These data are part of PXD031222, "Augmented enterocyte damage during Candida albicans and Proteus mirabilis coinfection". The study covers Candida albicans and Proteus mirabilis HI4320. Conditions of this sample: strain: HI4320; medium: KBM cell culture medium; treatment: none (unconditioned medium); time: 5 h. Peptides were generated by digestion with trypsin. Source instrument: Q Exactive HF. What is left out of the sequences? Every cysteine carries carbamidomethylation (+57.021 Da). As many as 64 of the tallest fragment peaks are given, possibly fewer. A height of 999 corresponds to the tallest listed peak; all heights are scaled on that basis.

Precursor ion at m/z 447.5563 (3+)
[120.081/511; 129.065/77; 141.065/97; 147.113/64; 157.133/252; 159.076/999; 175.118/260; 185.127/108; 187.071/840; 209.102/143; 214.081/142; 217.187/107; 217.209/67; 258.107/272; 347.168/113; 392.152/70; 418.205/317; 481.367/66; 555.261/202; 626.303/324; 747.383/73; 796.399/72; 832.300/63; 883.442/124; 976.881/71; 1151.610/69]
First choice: DAALSSGLAHAGDR
Chance of being right: 99%
Other possibilities: n/a
Elemental formula: C54H89N19O21
Monoisotopic mass: 1339.6480 Da
Explained intensity: 75%
Protein match: Pyruvate kinase (pykF, B4EWN5)
Residues: 435-448
Taxon: Proteus mirabilis
Precursor neutral mass: 1339.647 Da
Peak annotations: a2 = 159.08, b2 = 187.07, y6 = 626.30, y4 = 418.21, b3 = 258.11, y1 = 175.12, internal AL-CO = 157.13, y5 = 555.26, internal AH = 209.10, y9 = 883.44, y3 = 347.17, internal AL = 185.13, internal AG = 129.07, y8 = 796.40